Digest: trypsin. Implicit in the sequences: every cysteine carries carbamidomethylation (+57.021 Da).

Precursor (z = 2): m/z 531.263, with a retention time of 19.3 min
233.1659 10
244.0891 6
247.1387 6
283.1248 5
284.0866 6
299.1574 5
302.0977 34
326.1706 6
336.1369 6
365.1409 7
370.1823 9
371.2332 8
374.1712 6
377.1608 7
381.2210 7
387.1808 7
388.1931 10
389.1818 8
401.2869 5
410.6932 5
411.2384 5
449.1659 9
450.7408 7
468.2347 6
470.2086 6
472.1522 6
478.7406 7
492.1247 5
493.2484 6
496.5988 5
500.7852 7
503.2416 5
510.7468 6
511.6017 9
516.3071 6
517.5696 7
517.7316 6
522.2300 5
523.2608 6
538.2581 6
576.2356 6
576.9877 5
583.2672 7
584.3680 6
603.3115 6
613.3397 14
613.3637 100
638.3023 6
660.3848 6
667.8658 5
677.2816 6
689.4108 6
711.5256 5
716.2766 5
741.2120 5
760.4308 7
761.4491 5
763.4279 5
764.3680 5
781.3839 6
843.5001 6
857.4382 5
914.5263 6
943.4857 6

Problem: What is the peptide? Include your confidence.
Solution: DADFPDLIR
Confidence in the match: good

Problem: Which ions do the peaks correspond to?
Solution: 284.0866: b3-H2O, 302.0977: b3, 326.1706: internal-PDL, 401.2869: y3, 449.1659: b4, 516.3071: y4, 613.3637: y5, 760.4308: y6, 857.4382: y7-H2O

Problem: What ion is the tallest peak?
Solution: m/z 613.3637 is due to y5, that is, the last 5 residues (PDLIR), charge 1+.

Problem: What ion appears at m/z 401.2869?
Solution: Peak at m/z 401.2869, assigned y3: the last 3 residues (LIR), charge 1+.

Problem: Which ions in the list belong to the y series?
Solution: y3, y4, y5 and y6.

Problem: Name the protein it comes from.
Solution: Chromatin structure-remodeling complex subunit RSC2 (RSC2, Q06488), residues 214 to 222.